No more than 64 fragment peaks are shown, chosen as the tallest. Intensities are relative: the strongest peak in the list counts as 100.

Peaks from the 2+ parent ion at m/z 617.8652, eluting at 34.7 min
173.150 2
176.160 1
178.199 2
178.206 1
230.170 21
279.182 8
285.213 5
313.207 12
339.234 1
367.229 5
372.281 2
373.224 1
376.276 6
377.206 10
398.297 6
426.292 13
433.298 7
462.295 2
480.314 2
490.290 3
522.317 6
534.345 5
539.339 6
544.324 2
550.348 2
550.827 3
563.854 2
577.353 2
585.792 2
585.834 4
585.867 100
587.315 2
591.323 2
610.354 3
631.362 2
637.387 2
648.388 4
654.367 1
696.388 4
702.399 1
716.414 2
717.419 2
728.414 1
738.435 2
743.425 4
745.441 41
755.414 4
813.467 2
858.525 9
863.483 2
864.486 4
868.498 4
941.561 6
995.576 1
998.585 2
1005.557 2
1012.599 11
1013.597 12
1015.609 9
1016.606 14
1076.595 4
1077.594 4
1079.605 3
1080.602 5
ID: (+229.16)-M(+15.99)LPNTGK(+229.16) (confidence 99%)
PTMs: a TMT 6/10/11-plex tag on the N-terminus, oxidation on M1 and a TMT 6/10/11-plex tag on K7
Molecular formula: C48[13C]8H97N11[15N]2O15S
Precursor error: +0.1 ppm
Backbone bonds with an ion: 6 of 6
Neutral mass: 1233.716 Da
Order taken from the database: none
Explained peaks:
tag ion: 230.170
y5++: 373.224
y1: 376.276
b1: 377.206
b2-CH4SO: 426.292
y2: 433.298
a2: 462.295
b2: 490.290
y3: 534.345
parent-CH4SO++: 585.867
y4-NH3: 631.362
b4-CH4SO: 637.387
y4: 648.388
y5-NH3: 728.414
b5-CH4SO: 738.435
y5: 745.441
y6: 858.525

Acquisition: Species of origin: Mus musculus. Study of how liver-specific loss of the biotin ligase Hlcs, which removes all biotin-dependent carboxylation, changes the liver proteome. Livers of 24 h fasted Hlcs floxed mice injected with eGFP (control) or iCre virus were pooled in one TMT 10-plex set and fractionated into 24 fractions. Recorded for this sample: run type: fraction series; material: liver; genotype: Hlcs floxed; time: 24 h fasted; tmt mix: eGFP-injected control and iCre-injected Hlcs liver knockout; fraction: 6. The peptides come from proteins digested with trypsin. Fragment spectra were generated by HCD and measured on Orbitrap Fusion Lumos.